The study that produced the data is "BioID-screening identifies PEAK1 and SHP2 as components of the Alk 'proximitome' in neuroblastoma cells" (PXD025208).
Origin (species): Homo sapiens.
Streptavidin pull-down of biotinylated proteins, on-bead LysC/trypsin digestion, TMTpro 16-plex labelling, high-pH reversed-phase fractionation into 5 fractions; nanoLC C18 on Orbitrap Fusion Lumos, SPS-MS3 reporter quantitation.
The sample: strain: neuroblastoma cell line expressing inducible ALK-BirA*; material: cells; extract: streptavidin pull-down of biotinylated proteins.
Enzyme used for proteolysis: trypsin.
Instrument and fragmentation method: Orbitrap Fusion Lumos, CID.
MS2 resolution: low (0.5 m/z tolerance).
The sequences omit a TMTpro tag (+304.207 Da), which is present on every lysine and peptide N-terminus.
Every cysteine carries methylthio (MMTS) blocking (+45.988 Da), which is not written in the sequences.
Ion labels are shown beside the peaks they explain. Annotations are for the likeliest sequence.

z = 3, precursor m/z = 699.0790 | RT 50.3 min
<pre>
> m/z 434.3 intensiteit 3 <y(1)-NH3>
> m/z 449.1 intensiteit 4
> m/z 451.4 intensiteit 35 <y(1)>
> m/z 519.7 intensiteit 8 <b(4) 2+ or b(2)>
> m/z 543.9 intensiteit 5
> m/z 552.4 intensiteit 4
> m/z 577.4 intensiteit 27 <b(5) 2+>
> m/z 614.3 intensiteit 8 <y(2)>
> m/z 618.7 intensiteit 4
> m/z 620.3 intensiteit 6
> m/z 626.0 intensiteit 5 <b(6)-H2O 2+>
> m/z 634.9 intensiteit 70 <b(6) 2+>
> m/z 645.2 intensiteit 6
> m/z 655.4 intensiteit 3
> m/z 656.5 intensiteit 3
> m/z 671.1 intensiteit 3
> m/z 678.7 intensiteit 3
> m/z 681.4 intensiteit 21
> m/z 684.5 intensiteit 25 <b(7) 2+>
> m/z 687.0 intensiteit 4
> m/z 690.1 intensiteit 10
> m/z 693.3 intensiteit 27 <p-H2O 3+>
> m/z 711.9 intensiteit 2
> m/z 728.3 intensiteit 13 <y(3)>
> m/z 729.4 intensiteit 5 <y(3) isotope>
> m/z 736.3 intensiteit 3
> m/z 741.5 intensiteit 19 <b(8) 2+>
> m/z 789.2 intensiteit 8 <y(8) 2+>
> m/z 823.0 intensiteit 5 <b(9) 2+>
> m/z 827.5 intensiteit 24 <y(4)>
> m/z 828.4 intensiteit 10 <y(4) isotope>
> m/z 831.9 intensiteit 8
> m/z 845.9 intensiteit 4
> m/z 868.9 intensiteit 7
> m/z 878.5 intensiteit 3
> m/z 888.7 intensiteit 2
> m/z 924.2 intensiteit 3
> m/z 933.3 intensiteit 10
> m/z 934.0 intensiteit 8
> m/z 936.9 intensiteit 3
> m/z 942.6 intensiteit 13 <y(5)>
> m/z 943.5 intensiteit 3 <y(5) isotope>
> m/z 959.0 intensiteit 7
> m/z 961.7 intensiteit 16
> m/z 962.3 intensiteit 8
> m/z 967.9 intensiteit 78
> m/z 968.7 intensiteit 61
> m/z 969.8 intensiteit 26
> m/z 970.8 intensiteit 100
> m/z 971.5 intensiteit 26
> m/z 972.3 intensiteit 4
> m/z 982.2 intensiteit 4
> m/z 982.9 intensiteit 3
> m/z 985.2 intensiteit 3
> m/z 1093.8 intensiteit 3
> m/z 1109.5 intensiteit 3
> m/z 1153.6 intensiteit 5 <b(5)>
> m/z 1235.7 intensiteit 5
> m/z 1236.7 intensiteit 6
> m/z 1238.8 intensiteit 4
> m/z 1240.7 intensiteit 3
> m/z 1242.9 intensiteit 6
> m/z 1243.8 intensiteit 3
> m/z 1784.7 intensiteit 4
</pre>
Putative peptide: TLSKDDVNYK
Estimated confidence: high
PTMs: only the fixed ones; Elemental formula: C75[13C]21H158N16[15N]6O28; Cleavages seen: 6 of 9; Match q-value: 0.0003; Protein: Phosphatidylserine synthase 1 (PTDSS1, P48651); Species: Homo sapiens; Neutral mass: 2094.215 Da